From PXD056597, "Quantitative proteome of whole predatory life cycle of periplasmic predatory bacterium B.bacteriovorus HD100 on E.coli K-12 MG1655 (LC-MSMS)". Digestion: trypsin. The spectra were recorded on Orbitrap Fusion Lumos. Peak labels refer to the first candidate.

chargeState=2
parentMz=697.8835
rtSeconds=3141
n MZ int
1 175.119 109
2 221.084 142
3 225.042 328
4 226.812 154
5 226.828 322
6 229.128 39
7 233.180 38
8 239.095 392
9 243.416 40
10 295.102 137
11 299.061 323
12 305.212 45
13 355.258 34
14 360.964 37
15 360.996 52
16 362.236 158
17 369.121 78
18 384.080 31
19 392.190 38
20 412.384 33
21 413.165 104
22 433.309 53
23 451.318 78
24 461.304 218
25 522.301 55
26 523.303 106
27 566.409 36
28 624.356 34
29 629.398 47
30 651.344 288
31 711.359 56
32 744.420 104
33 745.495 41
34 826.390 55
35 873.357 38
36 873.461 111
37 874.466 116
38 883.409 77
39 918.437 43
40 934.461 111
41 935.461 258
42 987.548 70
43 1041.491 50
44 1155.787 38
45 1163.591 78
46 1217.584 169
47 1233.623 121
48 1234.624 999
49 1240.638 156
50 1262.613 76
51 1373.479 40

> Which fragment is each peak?
- y1 +R, 175.119
- y4 +IYA, 522.301
- y5 +E, 651.344
- y8 +PAD, 934.461
- b1 +[TMTpro]-G, 362.236
- b2 +V, 461.304
- b4 +PA, 629.398
- b5 +D, 744.420
- b6 +E, 873.461
- y2-NH3, 229.128
- y3-NH3, 392.190
- a2, 433.309
- internal PADE, 413.165
- intact tag, 305.212
- b6 isotope, 874.466

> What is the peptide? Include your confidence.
{"[TMTpro]-GVPADEIYAR": "firm, 99%"}

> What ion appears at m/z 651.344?
The signal at m/z 651.344 is annotated y5: the last 5 residues (EIYAR), charge 1+.

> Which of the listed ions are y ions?
y1, y4, y5 and y8.

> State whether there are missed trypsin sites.
No site was missed.